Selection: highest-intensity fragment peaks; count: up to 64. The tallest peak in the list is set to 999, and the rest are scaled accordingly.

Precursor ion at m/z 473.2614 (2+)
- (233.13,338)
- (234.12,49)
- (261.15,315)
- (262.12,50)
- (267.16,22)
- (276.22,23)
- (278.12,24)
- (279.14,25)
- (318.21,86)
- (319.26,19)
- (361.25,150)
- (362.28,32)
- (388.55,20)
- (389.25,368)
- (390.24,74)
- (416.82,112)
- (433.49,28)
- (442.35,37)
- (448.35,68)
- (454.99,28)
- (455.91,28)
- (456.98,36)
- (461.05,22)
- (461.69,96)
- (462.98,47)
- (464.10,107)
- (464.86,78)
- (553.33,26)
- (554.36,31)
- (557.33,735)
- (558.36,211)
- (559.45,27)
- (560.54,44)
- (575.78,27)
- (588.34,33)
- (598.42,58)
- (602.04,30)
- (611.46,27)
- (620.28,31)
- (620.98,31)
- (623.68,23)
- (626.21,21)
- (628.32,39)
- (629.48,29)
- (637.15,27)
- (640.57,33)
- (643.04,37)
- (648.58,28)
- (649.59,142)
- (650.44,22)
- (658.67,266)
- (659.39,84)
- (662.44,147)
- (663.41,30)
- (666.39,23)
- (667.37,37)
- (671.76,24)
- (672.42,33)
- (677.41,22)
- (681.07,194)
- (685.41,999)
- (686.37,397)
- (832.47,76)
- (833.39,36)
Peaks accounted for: 557.33 = y5 | 628.32 = y6 | 685.41 = y7 | 832.47 = y8 | 416.82 = y8²⁺ | 261.15 = b2 | 318.21 = b3 | 389.25 = b4 | 442.35 = y4-H2O | 667.37 = y7-H2O | 233.13 = a2 | 361.25 = a4 | 464.10 = precursor-H2O²⁺ | 390.24 = b4 iso1 | 558.36 = y5 iso1 | 686.37 = y7 iso1 | 833.39 = y8 iso1
Candidate: IFGAPGVER - 95%
Modified residues: none
Formula: C43H68N12O12
Mass error: +0.3 ppm
Matched intensity: 65%
Bonds covered: 4 of 8
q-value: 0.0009
Protein match: V-SNARE coiled-coil homology domain-containing protein (CHLRE_12g558250v5, A0A2K3D5P0)
Observed mass: 944.508 Da
Order taken from the database: P5-R9

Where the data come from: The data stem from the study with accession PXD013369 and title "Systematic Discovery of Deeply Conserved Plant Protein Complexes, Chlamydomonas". Sample origin: Chlamydomonas reinhardtii. Conditions of this sample: run type: fraction series; strain: UTEX 2337 (cell wall-less); material: whole cells; extract: nuclear extract (CelLytic PN kit); method: size exclusion fractionation (BioSep-SEC-s4000), Orbitrap Fusion; fraction: 27. The digesting enzyme was trypsin. Fragments were measured at unit resolution, so match them within 0.5 m/z.